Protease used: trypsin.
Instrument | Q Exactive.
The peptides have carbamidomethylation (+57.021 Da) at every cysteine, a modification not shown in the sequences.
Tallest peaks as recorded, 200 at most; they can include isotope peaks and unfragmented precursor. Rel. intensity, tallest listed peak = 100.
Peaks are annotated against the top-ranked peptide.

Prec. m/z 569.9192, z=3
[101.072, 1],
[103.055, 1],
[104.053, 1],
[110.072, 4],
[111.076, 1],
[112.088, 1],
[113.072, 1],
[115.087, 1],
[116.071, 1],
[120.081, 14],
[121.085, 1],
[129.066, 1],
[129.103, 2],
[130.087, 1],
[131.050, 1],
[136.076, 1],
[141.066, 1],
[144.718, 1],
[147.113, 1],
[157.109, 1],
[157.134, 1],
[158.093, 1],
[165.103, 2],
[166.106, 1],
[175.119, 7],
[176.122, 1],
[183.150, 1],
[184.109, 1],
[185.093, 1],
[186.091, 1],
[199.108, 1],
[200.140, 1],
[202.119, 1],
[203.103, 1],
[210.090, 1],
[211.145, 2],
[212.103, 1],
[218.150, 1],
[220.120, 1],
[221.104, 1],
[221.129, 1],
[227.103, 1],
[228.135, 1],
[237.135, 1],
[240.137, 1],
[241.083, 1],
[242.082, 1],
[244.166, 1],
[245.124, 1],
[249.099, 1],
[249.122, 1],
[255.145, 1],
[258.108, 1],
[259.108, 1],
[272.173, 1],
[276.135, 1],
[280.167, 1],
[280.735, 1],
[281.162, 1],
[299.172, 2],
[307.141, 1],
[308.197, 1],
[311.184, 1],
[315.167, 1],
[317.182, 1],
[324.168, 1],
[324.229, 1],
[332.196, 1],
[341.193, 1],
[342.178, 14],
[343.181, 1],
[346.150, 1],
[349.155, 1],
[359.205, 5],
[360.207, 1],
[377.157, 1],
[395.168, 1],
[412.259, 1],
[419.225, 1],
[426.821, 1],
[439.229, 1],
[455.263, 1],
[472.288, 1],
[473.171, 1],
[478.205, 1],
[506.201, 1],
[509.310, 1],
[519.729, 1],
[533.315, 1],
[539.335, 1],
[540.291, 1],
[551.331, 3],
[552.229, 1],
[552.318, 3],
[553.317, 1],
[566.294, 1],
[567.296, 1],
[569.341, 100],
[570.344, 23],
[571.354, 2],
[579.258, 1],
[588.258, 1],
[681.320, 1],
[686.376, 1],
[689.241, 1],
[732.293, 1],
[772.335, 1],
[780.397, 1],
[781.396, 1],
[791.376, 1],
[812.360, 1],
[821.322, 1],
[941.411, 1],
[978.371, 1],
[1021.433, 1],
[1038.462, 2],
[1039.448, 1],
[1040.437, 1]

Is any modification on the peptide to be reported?
Negative.

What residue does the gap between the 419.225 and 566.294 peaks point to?
The residue mass of phenylalanine (F) is 147.068, which matches the gap of 147.069.

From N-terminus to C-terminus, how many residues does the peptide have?
14 amino acid residues.

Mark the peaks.
y1 +K 147.113, y2 +A 218.150, y3 +N 332.196, y4 +S 419.225, y5 +F 566.294, y6 +D 681.320, y7 +M 812.360, y8 +E 941.411, y9 +P 1038.462, y9 2+ 519.729, y10 2+ +H 588.258, b2 +FQ 276.135, y1-H2O 129.103, y1-NH3 130.087, y2-H2O 200.140, y3-NH3 315.167, y9-NH3 1021.433, y10-H2O 2+ 579.258, y13-NH3 2+ 772.335, b2-NH3 259.108, internal EQH-H2O 377.157, internal EQH 395.168, internal PEMD 473.171, imm(Q) 101.072, imm(M) 104.053, imm(H) 110.072, imm(F) 120.081, imm(H) M+1 111.076, imm(F) M+1 121.085, y5 M+1 567.296

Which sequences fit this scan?
FQEQHPEMDFSNAK [0.99]